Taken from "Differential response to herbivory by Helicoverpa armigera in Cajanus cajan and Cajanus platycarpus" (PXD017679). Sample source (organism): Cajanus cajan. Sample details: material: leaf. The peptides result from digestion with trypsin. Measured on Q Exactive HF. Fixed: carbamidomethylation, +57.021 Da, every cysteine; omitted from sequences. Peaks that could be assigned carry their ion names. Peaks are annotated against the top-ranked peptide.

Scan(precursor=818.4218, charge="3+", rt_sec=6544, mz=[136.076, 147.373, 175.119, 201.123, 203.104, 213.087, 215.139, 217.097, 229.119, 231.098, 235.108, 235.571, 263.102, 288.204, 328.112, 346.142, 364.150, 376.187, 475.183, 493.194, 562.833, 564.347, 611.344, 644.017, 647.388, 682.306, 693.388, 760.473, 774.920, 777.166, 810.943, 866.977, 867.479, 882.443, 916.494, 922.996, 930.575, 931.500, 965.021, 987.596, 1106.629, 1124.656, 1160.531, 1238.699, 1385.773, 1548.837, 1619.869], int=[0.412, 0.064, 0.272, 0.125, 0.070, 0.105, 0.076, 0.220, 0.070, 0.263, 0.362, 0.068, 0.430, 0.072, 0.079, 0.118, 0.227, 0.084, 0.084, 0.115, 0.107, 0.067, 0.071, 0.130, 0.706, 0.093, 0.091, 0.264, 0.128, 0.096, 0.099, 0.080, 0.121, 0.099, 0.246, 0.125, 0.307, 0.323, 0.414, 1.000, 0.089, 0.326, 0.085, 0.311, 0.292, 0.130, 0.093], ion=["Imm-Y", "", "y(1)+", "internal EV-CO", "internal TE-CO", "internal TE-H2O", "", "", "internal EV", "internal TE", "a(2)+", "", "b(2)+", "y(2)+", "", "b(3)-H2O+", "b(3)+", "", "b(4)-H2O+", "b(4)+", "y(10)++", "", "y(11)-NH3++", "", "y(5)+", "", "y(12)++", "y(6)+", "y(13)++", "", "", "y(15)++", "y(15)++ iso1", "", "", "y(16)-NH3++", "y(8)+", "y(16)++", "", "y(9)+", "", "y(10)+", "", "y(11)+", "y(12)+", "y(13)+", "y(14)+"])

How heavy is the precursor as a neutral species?
The calculation (m/z − 1.00728) × 3 returns 2452.244 Da.

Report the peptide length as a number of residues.
It has 21 residues.

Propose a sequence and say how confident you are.
FDTEVELAYFNHGGILPYVIR
Conf.: near certain
Also possible: none found